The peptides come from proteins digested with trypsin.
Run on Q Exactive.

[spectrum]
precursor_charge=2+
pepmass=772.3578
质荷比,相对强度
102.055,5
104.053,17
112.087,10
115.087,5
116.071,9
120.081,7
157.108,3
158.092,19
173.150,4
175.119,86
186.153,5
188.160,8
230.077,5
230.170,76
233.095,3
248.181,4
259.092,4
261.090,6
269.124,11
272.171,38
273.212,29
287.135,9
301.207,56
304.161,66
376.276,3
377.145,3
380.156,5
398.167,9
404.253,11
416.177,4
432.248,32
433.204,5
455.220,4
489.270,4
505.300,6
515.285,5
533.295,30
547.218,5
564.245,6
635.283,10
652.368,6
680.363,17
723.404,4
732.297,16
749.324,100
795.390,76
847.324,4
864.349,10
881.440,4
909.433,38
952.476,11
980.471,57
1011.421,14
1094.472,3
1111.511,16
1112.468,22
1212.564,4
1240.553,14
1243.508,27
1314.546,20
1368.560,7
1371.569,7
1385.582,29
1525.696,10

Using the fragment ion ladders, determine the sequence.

Precursor (2+) at m/z 772.3578: neutral mass 1542.701 Da.

The y ladder begins at 19.018 (water plus a proton) and is read from the C-terminus:
y1 175.119: +156.101 = R
y2 304.161: +129.042 = E
y3 433.204: +129.043 = E
y4 564.245: +131.041 = M
y5 635.283: +71.038 = A
y6 749.324: +114.041 = N
y7 864.349: +115.025 = D
y8 1011.421: +147.072 = F
y9 1112.468: +101.047 = T
y10 1243.508: +131.040 = M
The gap from the last y ion to the whole peptide (MH+) is 300.20, which corresponds to A with the terminal +229.16

b ladder, read from the N-terminal end, beginning with a proton (1.007):
b1 301.207: +300.200 = A with the terminal +229.16
b2 432.248: +131.041 = M
b3 533.295: +101.047 = T
b4 680.363: +147.068 = F
b5 795.390: +115.027 = D
b6 909.433: +114.043 = N
b7 980.471: +71.038 = A
b8 1111.511: +131.040 = M
b9 1240.553: +129.042 = E
From the final b ion to the full peptide (MH+, water subtracted): 285.14 = tentatively E + R, or V + W, order unknown

Answer: the peptide is [+229.1629]-AMTFDNAMEER, with calculated mass 1542.701 Da.

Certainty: near certain, 99%
Peak annotations:
m/z 175.119: y(1)
m/z 304.161: y(2)
m/z 433.204: y(3)
m/z 564.245: y(4)
m/z 635.283: y(5)
m/z 749.324: y(6)
m/z 864.349: y(7)
m/z 1011.421: y(8)
m/z 1112.468: y(9)
m/z 1243.508: y(10)
m/z 301.207: b(1)
m/z 432.248: b(2)
m/z 533.295: b(3)
m/z 680.363: b(4)
m/z 795.390: b(5)
m/z 909.433: b(6)
m/z 980.471: b(7)
m/z 1111.511: b(8)
m/z 1240.553: b(9)
m/z 157.108: y(1)-H2O
m/z 158.092: y(1)-NH3
m/z 287.135: y(2)-NH3
m/z 416.177: y(3)-NH3
m/z 547.218: y(4)-NH3
m/z 732.297: y(6)-NH3
m/z 847.324: y(7)-NH3
m/z 515.285: b(3)-H2O
m/z 273.212: a(1)
m/z 404.253: a(2)
m/z 505.300: a(3)
m/z 652.368: a(4)
m/z 881.440: a(6)
m/z 952.476: a(7)
m/z 1212.564: a(9)
m/z 230.077: int(DN)
m/z 233.095: int(MT)
m/z 259.092: int(EE)
m/z 261.090: int(ME)
m/z 377.145: int(FDN)
m/z 102.055: imm. E
m/z 104.053: imm. M
m/z 112.087: imm. R-NH3
m/z 120.081: imm. F
m/z 230.170: cleaved tag